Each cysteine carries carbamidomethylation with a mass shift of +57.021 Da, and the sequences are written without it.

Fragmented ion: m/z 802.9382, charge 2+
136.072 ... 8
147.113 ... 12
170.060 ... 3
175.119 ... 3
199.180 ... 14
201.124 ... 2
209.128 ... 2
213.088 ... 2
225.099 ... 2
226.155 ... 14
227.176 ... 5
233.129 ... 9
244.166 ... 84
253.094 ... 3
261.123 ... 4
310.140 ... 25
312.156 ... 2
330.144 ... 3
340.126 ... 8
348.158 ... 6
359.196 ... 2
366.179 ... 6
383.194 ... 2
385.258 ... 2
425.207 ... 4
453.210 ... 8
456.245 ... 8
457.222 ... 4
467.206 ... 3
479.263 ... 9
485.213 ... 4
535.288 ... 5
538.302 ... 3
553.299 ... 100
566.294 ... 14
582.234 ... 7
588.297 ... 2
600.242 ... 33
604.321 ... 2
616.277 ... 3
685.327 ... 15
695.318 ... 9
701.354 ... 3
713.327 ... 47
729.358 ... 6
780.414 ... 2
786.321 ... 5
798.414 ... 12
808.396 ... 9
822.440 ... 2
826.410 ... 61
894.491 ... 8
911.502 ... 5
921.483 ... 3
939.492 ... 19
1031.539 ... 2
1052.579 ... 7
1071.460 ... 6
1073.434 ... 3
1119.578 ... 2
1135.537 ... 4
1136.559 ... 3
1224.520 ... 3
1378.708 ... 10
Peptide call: ILPYSHDLIPPDPK
Probability: 0.99
Calculated monoisotopic mass: 1603.8610 Da
Protein: Radial spoke head 1 homolog (g.18196, A0A1B6FDP7)
Residues: 224-237
Observed mass: 1603.862 Da
Residues the ladder does not order: P3-H6
Peaks accounted for:
| m/z | ion |
|---|---|
| 147.11 | y1 |
| 199.18 | a2 |
| 213.09 | internal-PD |
| 225.10 | internal-SH |
| 226.16 | y2-H2O |
| 227.18 | b2 |
| 233.13 | internal-PY-CO |
| 244.17 | y2 |
| 253.09 | internal-HD |
| 261.12 | internal-PY |
| 310.14 | internal-PPD |
| 330.14 | internal-PYS-H2O |
| 340.13 | internal-SHD |
| 348.16 | internal-PYS |
| 359.20 | y3 |
| 366.18 | internal-HDL |
| 453.21 | internal-SHDL |
| 456.25 | y4 |
| 479.26 | internal-HDLI |
| 485.21 | internal-PYSH |
| 535.29 | y5-H2O |
| 553.30 | y5 |
| 600.24 | internal-PYSHD |
| 713.33 | internal-PYSHDL |
| 798.41 | a7 |
| 808.40 | b7-H2O |
| 826.41 | b7 |
| 894.49 | y8 |
| 911.50 | a8 |
| 921.48 | b8-H2O |
| 939.49 | b8 |
| 1052.58 | b9 |
| 1378.71 | y12 |

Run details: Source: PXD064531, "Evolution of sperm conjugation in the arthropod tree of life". The sample: organism: Cuerna striata; material: spermatostyles (pooled from several males); extract: SDS-PAGE gel slice, in-gel tryptic digest; fraction: gel slice 2. Protease for the digest: trypsin. MS instrument: Orbitrap Fusion Lumos.